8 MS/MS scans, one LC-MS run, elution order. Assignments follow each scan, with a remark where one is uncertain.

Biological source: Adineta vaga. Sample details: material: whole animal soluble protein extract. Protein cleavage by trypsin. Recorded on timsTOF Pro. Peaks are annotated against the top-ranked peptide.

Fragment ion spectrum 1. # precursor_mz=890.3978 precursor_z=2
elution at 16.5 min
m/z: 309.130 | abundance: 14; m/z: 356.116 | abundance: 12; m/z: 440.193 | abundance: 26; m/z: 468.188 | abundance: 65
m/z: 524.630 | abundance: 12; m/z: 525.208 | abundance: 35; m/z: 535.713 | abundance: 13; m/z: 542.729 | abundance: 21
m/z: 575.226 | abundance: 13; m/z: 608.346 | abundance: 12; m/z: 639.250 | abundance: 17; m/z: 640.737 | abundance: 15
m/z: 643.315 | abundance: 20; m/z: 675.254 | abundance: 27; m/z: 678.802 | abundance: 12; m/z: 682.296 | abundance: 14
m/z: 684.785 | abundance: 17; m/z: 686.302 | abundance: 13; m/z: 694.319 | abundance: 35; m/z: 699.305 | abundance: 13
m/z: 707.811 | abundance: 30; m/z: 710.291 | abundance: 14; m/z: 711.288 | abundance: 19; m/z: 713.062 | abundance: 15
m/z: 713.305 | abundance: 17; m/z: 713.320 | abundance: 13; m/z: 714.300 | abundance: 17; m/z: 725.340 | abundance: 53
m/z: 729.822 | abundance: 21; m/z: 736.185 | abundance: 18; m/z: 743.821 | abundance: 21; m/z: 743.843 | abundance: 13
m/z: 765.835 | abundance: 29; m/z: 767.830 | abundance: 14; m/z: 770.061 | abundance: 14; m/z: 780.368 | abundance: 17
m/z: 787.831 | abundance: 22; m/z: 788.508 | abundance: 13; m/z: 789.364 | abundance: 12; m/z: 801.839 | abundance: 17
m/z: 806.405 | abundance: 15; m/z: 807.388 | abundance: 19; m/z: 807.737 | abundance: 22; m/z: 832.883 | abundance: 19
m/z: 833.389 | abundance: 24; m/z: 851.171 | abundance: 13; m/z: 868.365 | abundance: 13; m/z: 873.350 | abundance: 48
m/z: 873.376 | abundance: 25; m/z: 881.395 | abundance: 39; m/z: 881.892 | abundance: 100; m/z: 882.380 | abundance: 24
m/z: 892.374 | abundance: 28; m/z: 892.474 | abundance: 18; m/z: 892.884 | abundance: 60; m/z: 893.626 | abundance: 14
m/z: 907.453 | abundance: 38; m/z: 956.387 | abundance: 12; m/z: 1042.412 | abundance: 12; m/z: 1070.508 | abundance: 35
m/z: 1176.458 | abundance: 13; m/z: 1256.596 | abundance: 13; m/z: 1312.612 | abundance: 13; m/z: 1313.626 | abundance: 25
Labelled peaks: none
Proposed peptide: unknown
Precursor neutral mass: 1778.781 Da

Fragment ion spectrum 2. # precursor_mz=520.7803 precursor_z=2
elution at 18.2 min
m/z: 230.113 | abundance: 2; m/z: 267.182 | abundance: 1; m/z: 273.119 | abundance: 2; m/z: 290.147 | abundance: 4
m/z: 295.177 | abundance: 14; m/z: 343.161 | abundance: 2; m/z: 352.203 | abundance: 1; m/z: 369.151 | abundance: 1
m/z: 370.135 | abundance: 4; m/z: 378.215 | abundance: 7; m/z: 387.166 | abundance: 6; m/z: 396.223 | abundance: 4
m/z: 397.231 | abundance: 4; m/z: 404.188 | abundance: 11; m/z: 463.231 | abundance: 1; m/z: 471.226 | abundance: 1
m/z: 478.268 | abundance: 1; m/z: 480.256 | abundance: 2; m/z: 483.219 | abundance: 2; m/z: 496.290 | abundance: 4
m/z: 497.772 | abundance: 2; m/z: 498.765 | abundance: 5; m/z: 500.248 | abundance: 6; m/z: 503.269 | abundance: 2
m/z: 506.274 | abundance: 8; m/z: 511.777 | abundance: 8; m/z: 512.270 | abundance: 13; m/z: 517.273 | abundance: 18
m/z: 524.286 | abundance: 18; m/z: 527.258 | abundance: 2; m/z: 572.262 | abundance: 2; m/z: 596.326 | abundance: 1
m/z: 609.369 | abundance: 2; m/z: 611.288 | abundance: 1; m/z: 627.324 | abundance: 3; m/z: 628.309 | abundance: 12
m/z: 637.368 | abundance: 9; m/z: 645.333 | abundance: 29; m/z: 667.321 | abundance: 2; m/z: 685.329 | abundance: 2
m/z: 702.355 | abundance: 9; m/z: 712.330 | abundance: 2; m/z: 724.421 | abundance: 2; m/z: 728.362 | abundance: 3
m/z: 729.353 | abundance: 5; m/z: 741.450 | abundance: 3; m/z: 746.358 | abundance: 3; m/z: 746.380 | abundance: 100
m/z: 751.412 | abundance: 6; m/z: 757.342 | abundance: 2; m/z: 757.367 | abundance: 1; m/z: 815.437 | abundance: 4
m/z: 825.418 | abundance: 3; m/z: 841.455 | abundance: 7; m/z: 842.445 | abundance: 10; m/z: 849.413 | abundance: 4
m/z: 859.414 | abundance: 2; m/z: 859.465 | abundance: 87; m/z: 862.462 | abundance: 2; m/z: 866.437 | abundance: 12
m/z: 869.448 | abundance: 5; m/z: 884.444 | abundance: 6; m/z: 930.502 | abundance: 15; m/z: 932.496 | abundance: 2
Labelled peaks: none
Proposed peptide: no reliable match
Precursor neutral mass: 1039.546 Da

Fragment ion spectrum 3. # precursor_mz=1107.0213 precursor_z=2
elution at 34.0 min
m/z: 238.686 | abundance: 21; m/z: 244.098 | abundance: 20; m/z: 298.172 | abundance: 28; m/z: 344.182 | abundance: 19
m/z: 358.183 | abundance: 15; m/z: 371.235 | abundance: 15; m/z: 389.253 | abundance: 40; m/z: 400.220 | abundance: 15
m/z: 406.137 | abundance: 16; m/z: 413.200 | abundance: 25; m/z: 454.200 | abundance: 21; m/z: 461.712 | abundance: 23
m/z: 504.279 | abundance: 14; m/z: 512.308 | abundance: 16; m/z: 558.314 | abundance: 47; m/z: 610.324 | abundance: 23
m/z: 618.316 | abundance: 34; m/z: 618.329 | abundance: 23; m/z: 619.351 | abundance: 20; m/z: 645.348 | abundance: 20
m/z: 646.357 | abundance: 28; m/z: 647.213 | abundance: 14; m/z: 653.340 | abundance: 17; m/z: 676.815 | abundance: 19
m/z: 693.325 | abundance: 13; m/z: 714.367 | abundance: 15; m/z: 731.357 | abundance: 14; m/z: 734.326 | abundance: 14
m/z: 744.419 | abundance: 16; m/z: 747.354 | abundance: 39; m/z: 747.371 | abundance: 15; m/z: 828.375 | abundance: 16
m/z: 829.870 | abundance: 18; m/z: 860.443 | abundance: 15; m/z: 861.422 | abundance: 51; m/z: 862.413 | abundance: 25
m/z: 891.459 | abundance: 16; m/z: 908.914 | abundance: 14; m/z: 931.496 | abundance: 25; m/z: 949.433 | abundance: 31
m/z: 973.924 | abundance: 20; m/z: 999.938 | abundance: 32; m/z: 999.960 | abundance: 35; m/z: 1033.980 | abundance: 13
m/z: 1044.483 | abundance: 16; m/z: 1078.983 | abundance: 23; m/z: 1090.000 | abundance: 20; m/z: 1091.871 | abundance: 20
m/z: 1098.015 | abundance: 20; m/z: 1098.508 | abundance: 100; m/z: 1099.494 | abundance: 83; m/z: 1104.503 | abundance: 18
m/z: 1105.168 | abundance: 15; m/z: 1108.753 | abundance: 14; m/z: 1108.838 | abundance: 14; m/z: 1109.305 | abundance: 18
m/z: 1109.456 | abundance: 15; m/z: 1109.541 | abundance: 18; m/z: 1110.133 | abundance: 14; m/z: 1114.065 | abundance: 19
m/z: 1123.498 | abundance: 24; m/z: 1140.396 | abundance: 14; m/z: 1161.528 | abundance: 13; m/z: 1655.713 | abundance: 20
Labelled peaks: none
Proposed peptide: unassigned
Precursor neutral mass: 2212.028 Da

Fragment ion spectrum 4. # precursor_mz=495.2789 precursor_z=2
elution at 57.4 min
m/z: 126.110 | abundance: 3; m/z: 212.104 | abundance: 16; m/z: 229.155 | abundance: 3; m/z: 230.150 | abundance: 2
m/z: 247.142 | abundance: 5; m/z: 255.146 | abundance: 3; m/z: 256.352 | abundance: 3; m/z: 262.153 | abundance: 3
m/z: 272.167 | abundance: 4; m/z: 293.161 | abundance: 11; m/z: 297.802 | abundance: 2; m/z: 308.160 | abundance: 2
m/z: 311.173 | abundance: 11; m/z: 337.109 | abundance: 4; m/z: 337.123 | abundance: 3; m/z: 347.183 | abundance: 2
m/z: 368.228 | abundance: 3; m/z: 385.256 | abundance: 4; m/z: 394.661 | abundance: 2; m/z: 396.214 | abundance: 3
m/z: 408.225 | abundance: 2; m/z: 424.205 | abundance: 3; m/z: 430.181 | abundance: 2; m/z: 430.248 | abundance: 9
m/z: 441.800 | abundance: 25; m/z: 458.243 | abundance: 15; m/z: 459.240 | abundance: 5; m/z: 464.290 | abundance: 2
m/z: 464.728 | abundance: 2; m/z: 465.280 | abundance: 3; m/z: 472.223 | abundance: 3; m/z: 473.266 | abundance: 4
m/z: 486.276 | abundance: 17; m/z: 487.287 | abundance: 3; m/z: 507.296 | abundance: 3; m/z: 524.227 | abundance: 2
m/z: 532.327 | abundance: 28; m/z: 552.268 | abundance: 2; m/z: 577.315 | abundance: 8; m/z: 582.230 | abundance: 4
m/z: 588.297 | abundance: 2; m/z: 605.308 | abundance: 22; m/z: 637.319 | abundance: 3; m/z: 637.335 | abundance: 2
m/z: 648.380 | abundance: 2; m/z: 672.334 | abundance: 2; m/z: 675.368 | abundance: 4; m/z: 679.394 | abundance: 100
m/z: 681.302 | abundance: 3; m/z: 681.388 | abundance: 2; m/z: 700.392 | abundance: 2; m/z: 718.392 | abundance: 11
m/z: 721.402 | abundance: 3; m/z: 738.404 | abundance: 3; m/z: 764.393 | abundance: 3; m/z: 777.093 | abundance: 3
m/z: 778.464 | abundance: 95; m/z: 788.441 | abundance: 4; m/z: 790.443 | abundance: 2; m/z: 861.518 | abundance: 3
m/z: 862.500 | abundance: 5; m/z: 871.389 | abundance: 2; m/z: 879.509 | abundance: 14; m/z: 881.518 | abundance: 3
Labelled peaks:
b2 212.104
y2-NH3 255.146
y2 272.167
b3-H2O 293.161
b3 311.173
y3-NH3 368.228
y3 385.256
a4 430.248
b4 458.243
prec-H2O++ 486.276
int(VFFL) 507.296
y4 532.327
a5 577.315
b5 605.308
y5 679.394
b6-H2O 700.392
b6 718.392
y6 778.464
Proposed peptide: QT[-18.0106]VFFLPR (55%)
Precursor neutral mass: 988.543 Da

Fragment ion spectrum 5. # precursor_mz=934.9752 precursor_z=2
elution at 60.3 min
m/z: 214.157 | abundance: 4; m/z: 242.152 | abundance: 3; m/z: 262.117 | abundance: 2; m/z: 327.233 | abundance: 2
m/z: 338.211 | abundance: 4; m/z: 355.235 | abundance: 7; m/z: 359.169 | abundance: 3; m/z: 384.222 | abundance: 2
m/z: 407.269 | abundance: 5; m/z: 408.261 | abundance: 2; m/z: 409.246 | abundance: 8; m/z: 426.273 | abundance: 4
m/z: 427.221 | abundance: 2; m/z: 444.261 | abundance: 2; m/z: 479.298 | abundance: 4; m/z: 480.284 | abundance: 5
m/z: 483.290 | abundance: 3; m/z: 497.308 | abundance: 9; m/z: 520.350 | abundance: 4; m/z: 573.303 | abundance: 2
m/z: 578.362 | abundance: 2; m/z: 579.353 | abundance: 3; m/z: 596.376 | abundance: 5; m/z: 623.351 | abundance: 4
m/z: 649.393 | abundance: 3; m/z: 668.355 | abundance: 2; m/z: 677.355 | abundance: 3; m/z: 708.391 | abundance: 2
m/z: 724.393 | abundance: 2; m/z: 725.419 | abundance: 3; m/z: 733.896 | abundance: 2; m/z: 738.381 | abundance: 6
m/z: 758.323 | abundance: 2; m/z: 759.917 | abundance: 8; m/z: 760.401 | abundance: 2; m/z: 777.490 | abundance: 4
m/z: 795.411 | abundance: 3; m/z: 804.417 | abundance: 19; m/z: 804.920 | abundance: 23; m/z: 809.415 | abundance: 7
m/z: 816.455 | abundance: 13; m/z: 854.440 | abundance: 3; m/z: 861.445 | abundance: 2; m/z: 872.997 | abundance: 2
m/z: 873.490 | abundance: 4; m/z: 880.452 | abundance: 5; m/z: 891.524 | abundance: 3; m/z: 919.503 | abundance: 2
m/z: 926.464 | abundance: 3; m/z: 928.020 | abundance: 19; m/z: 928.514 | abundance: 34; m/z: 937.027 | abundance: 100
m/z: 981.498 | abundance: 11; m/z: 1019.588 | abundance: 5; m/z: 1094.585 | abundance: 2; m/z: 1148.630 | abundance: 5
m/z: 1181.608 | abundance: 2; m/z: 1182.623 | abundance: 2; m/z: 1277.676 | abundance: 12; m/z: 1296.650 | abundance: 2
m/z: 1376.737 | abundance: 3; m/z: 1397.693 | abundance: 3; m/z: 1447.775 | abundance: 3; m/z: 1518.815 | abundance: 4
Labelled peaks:
b2 262.117
b3 359.169
y3 479.298
b5 573.303
y5 623.351
y6 738.381
y15-H2O++ 795.411
y15++ 804.417
y15++ iso1 804.920
y7 809.415
y16++ 861.445
y8 880.452
prec-NH3++ 926.464
y9 981.498
y10 1094.585
y11 1181.608
y12 1296.650
y13 1397.693
Proposed peptide: FNPLTDSLTAADGSK[+57.0215]FK (70%)
Precursor neutral mass: 1867.936 Da

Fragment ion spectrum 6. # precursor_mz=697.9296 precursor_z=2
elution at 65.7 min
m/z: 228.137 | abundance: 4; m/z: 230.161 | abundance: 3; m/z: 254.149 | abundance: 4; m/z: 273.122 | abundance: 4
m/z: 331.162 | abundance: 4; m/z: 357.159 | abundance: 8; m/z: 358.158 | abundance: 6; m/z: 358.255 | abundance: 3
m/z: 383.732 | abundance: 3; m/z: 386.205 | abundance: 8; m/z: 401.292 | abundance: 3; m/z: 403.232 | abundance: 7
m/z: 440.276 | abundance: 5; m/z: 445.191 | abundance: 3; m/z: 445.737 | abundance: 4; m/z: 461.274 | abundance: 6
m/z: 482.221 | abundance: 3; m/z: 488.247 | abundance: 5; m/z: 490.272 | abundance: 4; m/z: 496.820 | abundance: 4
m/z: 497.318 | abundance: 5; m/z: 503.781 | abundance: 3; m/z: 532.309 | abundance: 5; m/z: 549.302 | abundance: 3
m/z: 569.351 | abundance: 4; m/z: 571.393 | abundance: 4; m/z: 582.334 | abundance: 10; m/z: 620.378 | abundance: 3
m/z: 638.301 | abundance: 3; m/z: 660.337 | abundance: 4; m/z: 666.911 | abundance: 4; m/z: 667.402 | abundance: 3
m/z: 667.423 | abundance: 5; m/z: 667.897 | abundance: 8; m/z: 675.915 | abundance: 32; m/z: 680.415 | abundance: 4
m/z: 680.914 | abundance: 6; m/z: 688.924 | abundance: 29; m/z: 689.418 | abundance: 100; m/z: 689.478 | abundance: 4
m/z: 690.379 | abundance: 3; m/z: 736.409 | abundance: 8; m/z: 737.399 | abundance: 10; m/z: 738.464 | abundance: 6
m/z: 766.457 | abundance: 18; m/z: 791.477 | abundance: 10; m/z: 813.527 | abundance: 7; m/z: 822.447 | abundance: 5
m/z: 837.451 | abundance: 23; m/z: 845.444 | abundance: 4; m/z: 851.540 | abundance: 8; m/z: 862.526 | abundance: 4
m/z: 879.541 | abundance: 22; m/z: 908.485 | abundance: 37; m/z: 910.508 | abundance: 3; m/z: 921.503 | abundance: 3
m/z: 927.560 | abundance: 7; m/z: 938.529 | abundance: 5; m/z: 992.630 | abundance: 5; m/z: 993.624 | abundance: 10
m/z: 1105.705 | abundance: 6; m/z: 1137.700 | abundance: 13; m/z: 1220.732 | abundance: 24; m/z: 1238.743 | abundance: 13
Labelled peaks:
a2 230.161
y2-NH3 273.122
b7++ 383.732
y3-NH3 386.205
y3 403.232
b8++ 440.276
b9++ 496.820
b9++ iso1 497.318
y10++ 569.351
b5 582.334
prec-H2O++ 688.924
prec-NH3++ 689.418
a7 738.464
b7 766.457
y7 813.527
a8 851.540
b8-NH3 862.526
b8 879.541
y8 927.560
b9 992.630
b10 1105.705
y10 1137.700
b11 1220.732
y11 1238.743
Proposed peptide: RTPLNLALILDR (99%)
Share of listed intensity explained: 54%
Precursor neutral mass: 1393.845 Da
Cleavage: one end was not made by the enzyme

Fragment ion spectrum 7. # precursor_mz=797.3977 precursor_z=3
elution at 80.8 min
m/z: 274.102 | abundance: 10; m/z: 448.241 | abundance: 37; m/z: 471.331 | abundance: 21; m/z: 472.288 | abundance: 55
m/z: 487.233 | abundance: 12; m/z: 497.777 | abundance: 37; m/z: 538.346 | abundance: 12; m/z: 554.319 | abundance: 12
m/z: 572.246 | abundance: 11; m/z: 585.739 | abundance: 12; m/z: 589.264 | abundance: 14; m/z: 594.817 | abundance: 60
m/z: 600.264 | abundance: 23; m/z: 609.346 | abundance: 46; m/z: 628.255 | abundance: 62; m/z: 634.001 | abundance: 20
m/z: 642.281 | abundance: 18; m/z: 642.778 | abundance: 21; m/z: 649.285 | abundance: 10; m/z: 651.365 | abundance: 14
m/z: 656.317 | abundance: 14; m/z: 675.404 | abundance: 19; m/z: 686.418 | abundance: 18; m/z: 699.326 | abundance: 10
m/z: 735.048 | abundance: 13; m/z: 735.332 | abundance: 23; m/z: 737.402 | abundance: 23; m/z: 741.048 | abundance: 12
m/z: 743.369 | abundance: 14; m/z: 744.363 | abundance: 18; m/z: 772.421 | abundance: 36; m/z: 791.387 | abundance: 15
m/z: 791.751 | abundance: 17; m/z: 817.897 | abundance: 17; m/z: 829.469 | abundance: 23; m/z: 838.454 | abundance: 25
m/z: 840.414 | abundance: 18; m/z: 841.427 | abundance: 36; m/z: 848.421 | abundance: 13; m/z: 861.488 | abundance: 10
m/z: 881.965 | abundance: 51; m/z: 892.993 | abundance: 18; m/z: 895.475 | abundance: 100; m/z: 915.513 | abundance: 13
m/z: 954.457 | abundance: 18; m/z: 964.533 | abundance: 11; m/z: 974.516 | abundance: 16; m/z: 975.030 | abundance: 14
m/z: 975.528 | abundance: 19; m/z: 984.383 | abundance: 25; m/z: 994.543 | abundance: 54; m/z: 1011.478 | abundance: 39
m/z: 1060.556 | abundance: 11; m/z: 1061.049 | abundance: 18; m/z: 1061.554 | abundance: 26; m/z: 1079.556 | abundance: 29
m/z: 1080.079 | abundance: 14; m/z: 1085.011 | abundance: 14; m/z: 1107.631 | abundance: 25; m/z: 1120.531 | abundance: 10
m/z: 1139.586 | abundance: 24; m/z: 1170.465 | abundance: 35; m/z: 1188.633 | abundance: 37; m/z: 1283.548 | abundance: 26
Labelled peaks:
y8++ 448.241
y4 472.288
y9++ 497.777
y10++ 554.319
b10++ 585.739
a5 600.264
y5 609.346
b5 628.255
b11++ 642.281
b11++ iso1 642.778
y6 737.402
prec-H2O+++ 791.387
y7 838.454
y16++ 881.965
y8 895.475
b9 984.383
y9 994.543
y10 1107.631
b10 1170.465
b11 1283.548
Proposed peptide: C[+39.9949]LSFHPSGDWLIVGTQHPVTR (70%)
Precursor neutral mass: 2389.171 Da

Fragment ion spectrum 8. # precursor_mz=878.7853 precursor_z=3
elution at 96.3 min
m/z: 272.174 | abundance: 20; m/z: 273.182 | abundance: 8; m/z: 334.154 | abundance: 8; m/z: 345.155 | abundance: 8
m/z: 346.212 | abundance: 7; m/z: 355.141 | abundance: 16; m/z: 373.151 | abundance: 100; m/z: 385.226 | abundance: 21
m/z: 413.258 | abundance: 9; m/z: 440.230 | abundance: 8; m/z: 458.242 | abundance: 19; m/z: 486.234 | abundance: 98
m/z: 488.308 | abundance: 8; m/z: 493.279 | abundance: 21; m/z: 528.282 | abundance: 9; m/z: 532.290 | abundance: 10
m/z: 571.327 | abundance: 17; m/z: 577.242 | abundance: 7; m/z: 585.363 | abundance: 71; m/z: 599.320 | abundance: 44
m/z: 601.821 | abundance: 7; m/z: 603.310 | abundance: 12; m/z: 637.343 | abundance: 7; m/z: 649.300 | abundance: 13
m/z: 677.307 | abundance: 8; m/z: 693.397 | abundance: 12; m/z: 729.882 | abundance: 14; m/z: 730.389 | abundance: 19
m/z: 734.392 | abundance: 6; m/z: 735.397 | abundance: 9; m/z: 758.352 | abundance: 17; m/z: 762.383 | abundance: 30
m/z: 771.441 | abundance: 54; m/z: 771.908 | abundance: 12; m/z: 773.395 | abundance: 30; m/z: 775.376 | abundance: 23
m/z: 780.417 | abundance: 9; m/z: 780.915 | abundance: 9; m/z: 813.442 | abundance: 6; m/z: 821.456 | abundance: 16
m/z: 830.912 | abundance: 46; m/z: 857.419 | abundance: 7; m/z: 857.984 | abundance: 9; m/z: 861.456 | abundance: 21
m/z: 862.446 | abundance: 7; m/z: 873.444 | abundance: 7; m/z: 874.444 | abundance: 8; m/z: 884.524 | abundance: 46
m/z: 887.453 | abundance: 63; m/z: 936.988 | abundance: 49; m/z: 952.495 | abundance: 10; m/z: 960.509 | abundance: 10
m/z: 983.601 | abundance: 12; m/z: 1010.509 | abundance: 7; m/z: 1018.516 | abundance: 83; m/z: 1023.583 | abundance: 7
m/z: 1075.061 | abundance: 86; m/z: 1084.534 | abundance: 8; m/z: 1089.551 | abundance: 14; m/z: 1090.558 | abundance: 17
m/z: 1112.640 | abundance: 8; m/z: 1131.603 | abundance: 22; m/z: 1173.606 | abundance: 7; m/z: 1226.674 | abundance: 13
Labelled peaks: none
Proposed peptide: no reliable match
Precursor neutral mass: 2633.334 Da